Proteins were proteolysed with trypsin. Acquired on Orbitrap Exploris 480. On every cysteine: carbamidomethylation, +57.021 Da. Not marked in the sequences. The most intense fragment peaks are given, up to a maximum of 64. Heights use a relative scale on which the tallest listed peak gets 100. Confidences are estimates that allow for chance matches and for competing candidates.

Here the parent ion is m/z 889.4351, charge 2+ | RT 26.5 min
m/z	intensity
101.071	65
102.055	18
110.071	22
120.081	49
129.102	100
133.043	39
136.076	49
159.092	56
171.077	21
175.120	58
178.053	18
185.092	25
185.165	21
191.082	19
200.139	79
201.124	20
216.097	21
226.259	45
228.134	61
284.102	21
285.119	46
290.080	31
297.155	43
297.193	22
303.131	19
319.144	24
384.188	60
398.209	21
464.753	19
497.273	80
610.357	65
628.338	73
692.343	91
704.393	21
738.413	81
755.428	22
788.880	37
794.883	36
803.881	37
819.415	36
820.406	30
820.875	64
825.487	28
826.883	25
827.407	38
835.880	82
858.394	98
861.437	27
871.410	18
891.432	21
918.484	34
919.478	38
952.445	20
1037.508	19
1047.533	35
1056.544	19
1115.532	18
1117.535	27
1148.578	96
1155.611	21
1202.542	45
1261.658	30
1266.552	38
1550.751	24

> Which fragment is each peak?
175.120 = y1+, 704.393 = y6+, 819.415 = y7+, 918.484 = y8+, 1047.533 = y9+, 1148.578 = y10+, 1261.658 = y11+, 1550.751 = y13+, 228.134 = b2+, 200.139 = a2+, 102.055 = imm. E, 133.043 = imm. C(cam)

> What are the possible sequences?
NICEITEVDSTLVER 0.99

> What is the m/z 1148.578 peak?
It is y10+ at m/z 1148.578: the last 10 residues (TEVDSTLVER), charge 1+.

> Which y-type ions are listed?
y1, y6, y7, y8, y9, y10, y11 and y13.

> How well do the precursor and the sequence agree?
-0.4 ppm, based on a calculated m/z of 889.4355.